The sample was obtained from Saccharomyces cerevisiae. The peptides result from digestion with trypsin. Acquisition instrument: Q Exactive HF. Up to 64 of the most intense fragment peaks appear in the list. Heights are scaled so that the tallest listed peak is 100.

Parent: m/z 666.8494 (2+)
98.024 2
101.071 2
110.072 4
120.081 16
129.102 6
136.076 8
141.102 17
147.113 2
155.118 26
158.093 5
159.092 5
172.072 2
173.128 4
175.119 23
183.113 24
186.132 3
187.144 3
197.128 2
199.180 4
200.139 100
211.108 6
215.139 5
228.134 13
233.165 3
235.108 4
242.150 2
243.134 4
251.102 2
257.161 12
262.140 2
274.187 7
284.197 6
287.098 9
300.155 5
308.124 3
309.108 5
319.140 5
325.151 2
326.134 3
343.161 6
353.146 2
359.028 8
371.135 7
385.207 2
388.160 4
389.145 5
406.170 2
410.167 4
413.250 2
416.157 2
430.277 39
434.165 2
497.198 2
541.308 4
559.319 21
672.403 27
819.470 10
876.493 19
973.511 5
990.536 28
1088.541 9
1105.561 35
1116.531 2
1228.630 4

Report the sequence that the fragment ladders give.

Precursor m/z 666.8494 at 2+ works out to 1331.684 Da neutral mass.

y ladder, read from the C-terminal end, beginning with water plus a proton (19.018):
y1 175.119: +156.101 = R
y2 274.187: +99.068 = V
y 430.277: +156.090 = a gap that fits R, or G + V (order open)
y 559.319: +129.042 = E
y 672.403: +113.084 = L/I
y 819.470: +147.067 = F
y 876.493: +57.023 = G
y 990.536: +114.043 = N
y 1105.561: +115.025 = D
From: last y ion; to: whole peptide (MH+); difference: 227.13 = a gap that fits A + R, or L/I + N, or Q + V (order open)

The b-ion series, read from the N-terminus, with a start of 1.007 (one proton):
b2 228.134: +227.127 = a gap that fits A + R, or L/I + N, or Q + V (order open)
b3 343.161: +115.027 = D

What the steps support is <gap 227.127>DNGFLE<gap 156.090>VR; they leave the rest open. L is written for L/I.

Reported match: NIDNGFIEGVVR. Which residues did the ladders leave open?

Gap 227.127 -> NI (227.127)
Gap 156.090 -> GV (156.090)
Whole peptide: calculated 1331.683 Da, measured 1331.684.

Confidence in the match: 0.99
What each peak is:
immonium F: 120.081
y(1)-NH3: 158.093
int(NG): 172.072
y(1): 175.119
a(2): 200.139
b(2)-NH3: 211.108
int(IE-CO): 215.139
b(2): 228.134
int(IE): 243.134
y(2)-NH3: 257.161
y(2): 274.187
int(DNG): 287.098
int(IEG): 300.155
int(NGF): 319.140
b(3)-H2O: 325.151
b(3)-NH3: 326.134
b(3): 343.161
int(EGVV): 385.207
y(4)-NH3: 413.250
y(4): 430.277
int(DNGF): 434.165
b(5)-NH3: 497.198
y(5)-H2O: 541.308
y(5): 559.319
y(6): 672.403
y(7): 819.470
y(8): 876.493
y(9)-NH3: 973.511
y(9): 990.536
y(10)-NH3: 1088.541
y(10): 1105.561